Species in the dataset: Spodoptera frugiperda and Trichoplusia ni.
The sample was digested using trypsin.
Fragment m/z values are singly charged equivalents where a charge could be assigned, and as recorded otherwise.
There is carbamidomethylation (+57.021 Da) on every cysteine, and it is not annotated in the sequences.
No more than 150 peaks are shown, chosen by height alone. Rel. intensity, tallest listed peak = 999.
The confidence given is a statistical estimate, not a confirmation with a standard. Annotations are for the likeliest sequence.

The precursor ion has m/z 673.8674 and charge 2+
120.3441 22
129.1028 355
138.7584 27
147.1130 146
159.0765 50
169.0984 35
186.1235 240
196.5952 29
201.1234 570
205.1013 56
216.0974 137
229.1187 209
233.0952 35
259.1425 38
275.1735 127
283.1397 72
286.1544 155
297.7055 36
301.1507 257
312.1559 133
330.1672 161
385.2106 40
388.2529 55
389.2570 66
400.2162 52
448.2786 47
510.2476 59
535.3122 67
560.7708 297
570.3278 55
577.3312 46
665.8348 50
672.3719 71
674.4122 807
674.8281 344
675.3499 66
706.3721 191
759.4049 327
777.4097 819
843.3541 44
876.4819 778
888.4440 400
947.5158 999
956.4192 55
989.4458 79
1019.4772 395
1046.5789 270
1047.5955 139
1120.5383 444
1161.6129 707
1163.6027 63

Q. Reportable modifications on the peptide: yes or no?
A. None to report.

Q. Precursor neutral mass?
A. Take the m/z, subtract 1.00728, multiply what remains by 2, and you get 1345.720 Da.

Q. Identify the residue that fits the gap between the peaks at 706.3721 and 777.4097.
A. Peak-to-peak difference 71.0376; matches alanine (A), residue mass 71.0371.

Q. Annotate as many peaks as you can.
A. 169.0984 b2-NH3, 186.1235 b2, 201.1234 internal-SL, 259.1425 y2-NH3, 283.1397 b3-H2O, 301.1507 b3, 385.2106 internal-DVAV, 400.2162 b4, 570.3278 b6, 577.3312 y5, 706.3721 y6, 759.4049 y7-H2O, 777.4097 y7, 876.4819 y8, 947.5158 y9, 1046.5789 y10, 1161.6129 y11

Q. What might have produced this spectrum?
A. GKDVAVAETSLTR 0.99

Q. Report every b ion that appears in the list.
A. b2, b3, b4 and b6.

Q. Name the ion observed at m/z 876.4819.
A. The ion observed at m/z 876.4819 is y8. It represents the last 8 residues (VAETSLTR), charge 1+.

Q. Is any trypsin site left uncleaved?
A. Missed after K2; count 1.

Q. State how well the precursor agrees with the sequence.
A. From the calculated m/z, 673.8673, an error of +0.1 ppm follows.